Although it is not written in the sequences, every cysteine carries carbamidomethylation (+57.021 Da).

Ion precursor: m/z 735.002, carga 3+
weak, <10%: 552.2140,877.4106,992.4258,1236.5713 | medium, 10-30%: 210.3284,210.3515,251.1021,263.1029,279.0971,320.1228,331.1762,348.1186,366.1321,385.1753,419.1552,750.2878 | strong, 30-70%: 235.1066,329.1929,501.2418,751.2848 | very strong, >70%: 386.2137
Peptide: LM[+15.9949]PDKKDFGYSFPCDGPGR (prob. 60%)
Neutral mass: 2201.984 Da
Peak assignments: internal-DFG = 320.1228, y3 = 329.1929, y4 = 386.2137, y5 = 501.2418, y9 = 992.4258

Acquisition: Species listed for the study: Synechococcus sp. and Picosynechococcus sp. PCC 7002. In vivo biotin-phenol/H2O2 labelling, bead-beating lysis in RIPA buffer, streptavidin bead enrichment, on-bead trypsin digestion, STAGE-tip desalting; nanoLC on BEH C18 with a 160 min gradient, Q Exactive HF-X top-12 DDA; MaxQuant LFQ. Experimental condition: strain: PCC 7002; material: cells; medium: A+ medium, 37 °C, continuous light; treatment: biotin-phenol 2.5 mM 30 min then H2O2 10 mM 1 min (APEX2 labelling); extract: streptavidin enrichment of biotinylated proteins, on-bead trypsin digest. Digestion of the proteins employed trypsin. Source instrument: Q Exactive HF-X. Note that fragments of known charge are reported as if singly charged.